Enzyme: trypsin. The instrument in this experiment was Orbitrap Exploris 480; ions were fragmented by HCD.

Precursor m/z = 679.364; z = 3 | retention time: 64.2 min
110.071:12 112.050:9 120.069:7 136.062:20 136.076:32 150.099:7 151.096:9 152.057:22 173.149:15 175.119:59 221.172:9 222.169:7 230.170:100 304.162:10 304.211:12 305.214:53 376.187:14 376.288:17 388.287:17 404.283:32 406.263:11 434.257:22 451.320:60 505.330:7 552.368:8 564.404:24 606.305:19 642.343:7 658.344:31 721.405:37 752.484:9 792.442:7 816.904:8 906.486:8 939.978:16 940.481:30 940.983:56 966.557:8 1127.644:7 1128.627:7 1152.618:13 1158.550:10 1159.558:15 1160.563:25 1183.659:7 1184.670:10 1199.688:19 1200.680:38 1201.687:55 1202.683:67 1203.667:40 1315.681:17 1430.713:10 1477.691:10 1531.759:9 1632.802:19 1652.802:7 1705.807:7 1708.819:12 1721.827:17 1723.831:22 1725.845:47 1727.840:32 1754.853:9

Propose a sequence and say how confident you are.
* [+304.2071]-VTTDYGETEK[+304.2071]ER [almost certain]

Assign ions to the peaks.
136.076 Imm-Y | 175.119 y1+ | 304.162 y2+ | 305.214 tag ion | 376.288 a1+ | 404.283 b1+ | 505.330 b2+ | 658.344 y8++ | 721.405 b4+ | 792.442 internal ETEK[+304.2071] | 816.904 y11++ | 966.557 y5+ | 1152.618 y7+ | 1315.681 y8+ | 1430.713 y9+ | 1531.759 y10+ | 1632.802 y11+

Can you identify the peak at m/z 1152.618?
m/z 1152.618 is identified as y7+, representing the last 7 residues (GETEKER), charge 1+.

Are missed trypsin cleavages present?
Count: 1. Location: after K10.

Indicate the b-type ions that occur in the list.
b1, b2 and b4.

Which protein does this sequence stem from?
E3 ubiquitin-protein ligase DZIP3 (DZIP3, Q86Y13), residues 739 to 750.